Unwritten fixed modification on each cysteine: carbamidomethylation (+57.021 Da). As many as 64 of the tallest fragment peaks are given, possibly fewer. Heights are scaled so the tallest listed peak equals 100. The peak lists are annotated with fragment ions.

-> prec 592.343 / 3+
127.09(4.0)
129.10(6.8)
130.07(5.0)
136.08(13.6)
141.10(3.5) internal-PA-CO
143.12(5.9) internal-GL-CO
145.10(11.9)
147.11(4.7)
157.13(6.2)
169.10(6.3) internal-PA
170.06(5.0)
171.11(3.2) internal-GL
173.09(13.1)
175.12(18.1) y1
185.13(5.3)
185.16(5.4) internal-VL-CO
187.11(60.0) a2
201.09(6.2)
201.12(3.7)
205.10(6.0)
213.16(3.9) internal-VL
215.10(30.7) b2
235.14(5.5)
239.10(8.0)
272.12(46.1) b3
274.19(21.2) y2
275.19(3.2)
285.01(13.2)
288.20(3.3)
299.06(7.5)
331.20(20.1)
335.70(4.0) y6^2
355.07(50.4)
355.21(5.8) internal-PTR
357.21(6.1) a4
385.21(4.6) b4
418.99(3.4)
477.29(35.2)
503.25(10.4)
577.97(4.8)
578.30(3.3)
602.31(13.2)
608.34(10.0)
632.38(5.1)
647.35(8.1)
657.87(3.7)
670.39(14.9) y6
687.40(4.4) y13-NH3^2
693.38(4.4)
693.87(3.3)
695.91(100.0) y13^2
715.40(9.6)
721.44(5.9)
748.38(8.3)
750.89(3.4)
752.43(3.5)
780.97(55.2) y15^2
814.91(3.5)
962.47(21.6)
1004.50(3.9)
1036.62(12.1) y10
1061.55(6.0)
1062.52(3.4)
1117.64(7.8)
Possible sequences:
  DVGLPTRPGVLPAVEVR (high)
Monoisotopic mass: 1774.0101 Da; Bond coverage: 7 of 16; Neutral mass: 1774.007 Da
Likely interfering peptide: FFRPAEVDVLVGDPSK (3+, m/z 592.65): y1 = 147.11, y3 = 331.20, y5 = 503.25, y6 = 602.31, y7 = 715.40, b6 = 748.38, b8 = 962.47

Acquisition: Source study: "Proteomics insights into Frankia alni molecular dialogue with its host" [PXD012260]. The analysed material came from Frankia alni ACN14a. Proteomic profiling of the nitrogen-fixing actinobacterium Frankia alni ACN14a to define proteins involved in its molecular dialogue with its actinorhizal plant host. The sample: strain: ACN14a. Proteins were subjected to digestion with trypsin. Measured on Q Exactive.